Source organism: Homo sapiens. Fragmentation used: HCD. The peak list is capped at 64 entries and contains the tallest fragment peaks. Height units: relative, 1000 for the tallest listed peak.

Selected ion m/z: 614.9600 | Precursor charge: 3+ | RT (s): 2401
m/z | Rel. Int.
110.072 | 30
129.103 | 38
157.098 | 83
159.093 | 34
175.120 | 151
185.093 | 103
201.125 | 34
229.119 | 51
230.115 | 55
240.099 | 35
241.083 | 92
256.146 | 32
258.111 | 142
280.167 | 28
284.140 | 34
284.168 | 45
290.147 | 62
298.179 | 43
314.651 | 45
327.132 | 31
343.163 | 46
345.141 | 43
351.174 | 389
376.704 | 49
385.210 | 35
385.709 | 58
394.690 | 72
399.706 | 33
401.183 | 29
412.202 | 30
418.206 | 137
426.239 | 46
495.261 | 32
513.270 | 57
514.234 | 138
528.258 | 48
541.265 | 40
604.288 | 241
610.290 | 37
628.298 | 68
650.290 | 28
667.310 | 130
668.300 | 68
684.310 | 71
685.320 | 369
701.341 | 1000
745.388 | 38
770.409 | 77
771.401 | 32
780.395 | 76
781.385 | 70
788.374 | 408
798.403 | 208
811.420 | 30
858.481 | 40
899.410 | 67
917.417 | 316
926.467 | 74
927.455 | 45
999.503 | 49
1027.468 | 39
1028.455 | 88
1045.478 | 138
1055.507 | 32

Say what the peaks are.
a2	157.098
immonium W	159.093
y1	175.120
b2	185.093
internal VT	201.125
internal TQ	230.115
internal QE-H2O	240.099
internal PW-CO	256.146
internal QE	258.111
internal PVT-H2O	280.167
internal PW	284.140
y2	290.147
internal PVT	298.179
internal TQD-H2O	327.132
internal TQD	345.141
y5++	351.174
b4	385.210
y6++	394.690
y3-NH3	401.183
internal PWQ	412.202
y3	418.206
internal PVTQ	426.239
b5-H2O	495.261
b5	513.270
y8-H2O++	514.234
internal PVTQD	541.265
y4	604.288
b6-H2O	610.290
b6	628.298
b7-H2O	667.310
b7-NH3	668.300
y5-NH3	684.310
b7	685.320
y5	701.341
a8	770.409
b8-H2O	780.395
b8-NH3	781.385
y6	788.374
b8	798.403
y7-H2O	899.410
y7	917.417
b9	926.467
y8-H2O	1027.468
y8-NH3	1028.455
y8	1045.478
b10	1055.507

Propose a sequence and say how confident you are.
SPVTQDGIQESPWQDR [good]

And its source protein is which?
Breast cancer anti-estrogen resistance protein 3 (BCAR3, O75815), residues 83 to 98.

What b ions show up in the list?
b2, b4, b5, b6, b7, b8, b9 and b10.

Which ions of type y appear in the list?
y1, y2, y3, y4, y5, y6, y7 and y8.

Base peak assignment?
Peak m/z 701.341 -> y5: the last 5 residues (PWQDR), charge 1+.